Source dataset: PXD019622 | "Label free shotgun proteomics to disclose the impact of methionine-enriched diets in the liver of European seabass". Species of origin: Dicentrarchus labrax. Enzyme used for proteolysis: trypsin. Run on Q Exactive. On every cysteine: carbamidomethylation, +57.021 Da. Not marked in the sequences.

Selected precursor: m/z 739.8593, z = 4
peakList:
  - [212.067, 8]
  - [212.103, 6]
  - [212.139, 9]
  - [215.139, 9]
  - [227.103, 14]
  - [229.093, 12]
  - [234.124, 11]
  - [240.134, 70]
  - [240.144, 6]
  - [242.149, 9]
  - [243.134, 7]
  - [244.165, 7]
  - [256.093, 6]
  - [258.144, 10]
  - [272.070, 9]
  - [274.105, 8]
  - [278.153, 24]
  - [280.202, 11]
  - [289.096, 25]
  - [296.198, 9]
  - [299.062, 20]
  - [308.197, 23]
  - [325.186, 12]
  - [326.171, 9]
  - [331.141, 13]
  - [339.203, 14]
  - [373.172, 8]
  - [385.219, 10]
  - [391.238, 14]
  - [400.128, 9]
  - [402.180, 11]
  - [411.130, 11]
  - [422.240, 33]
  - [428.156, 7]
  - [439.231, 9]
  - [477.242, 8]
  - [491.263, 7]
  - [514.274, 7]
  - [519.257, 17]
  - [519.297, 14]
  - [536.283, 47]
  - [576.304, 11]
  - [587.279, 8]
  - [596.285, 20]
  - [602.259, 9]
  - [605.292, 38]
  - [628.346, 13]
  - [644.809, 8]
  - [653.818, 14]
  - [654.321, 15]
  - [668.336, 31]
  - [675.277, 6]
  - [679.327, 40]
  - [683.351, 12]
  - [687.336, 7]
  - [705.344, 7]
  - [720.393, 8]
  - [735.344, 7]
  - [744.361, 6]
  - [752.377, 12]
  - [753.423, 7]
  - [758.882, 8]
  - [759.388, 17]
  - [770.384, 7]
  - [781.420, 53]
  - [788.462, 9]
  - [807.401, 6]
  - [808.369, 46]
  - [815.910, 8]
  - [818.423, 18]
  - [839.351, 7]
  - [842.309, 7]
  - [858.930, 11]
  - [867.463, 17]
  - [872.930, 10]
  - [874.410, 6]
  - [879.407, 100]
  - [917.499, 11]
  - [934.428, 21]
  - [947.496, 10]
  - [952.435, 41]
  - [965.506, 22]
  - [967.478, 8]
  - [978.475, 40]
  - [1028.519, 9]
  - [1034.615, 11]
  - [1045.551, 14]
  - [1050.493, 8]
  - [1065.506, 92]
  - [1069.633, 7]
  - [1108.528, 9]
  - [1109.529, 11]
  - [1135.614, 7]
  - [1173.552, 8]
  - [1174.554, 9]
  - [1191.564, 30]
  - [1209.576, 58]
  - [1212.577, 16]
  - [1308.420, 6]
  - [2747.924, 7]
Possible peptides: {"EKPEVSSDHSLPPLNNFSVAECQLMK": 0.99}
PTMs: only the fixed ones
Chemical formula: C127H202N34O43S2
Calculated monoisotopic mass: 2955.4106 Da
Mass error: -0.9 ppm
Bond coverage: 14 of 25
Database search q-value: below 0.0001
Order not fixed by the main ion series: E1-K2, P3-L11, P13-L14, M25-K26
What each peak is:
  227.103 int. PE
  229.093 int. NN
  240.134 b2-18
  242.149 int. QL
  258.144 b2
  278.153 y2
  289.096 int. CQ
  308.197 int. LPP
  325.186 int. PLN
  326.171 int. PEV
  391.238 y3
  402.180 int. CQL
  422.240 int. PPLN
  439.231 int. PLNN
  519.297 y4
  536.283 int. PPLNN
  596.285 b11-18(2+)
  605.292 b11(2+)
  644.809 b12-18(2+)
  653.818 b12(2+)
  654.321 b12(2+)+i
  679.327 y5
  683.351 int. PPLNNF
  758.882 b14(2+)
  807.401 b15-17(2+)
  808.369 y6
  815.910 b15(2+)
  872.930 b16(2+)
  879.407 y7
  978.475 y8
  1065.506 y9
  1191.564 b11-18
  1209.576 b11
  1212.577 y10